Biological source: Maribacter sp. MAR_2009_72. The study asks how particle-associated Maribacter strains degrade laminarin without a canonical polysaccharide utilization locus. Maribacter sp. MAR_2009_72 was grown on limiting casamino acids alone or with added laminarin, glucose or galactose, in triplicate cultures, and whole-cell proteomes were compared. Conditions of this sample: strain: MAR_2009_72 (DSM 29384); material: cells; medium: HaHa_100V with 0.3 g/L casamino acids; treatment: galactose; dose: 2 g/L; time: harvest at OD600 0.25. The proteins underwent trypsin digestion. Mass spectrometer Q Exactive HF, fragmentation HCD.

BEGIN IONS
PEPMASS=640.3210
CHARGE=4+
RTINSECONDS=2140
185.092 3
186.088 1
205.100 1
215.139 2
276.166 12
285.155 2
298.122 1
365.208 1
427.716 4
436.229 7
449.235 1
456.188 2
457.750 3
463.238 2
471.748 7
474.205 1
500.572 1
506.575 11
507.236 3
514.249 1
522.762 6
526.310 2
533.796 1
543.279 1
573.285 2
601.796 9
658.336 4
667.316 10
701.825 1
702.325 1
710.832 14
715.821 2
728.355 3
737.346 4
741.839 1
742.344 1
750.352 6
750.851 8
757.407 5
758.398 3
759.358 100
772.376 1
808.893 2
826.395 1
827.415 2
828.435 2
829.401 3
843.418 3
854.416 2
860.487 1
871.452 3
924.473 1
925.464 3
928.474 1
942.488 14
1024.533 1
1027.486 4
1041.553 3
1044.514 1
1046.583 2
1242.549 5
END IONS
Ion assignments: y2 (276.166) | y10 (1044.514) | y10++ (522.762) | y11++ (573.285) | y12++ (601.796) | y13++ (667.316) | y14++ (710.832) | y15++ (759.358) | y15+++ (506.575) | y16++ (808.893) | b2 (215.139) | b6 (658.336) | b7 (757.407) | b8 (871.452) | b8++ (436.229) | b9 (942.488) | b9++ (471.748) | b10 (1041.553) | y7-NH3 (772.376) | y10-NH3 (1027.486) | y10-NH3++ (514.249) | y14-H2O++ (701.825) | y14-NH3++ (702.325) | y15-H2O++ (750.352) | y15-NH3++ (750.851) | b8-NH3 (854.416) | b8-NH3++ (427.716) | b9-H2O (924.473) | b9-NH3 (925.464) | b9-NH3++ (463.238) | b10-NH3 (1024.533) | int PS (185.092) | int NA (186.088) | int AVN (285.155)
ID: ITKEDAVNAVPSMGTPTGGNRGETR
Match confidence: firm
Next best: n/a
Mods: none; Molecular formula: C104H176N34O39S; Share of listed intensity explained: 82%; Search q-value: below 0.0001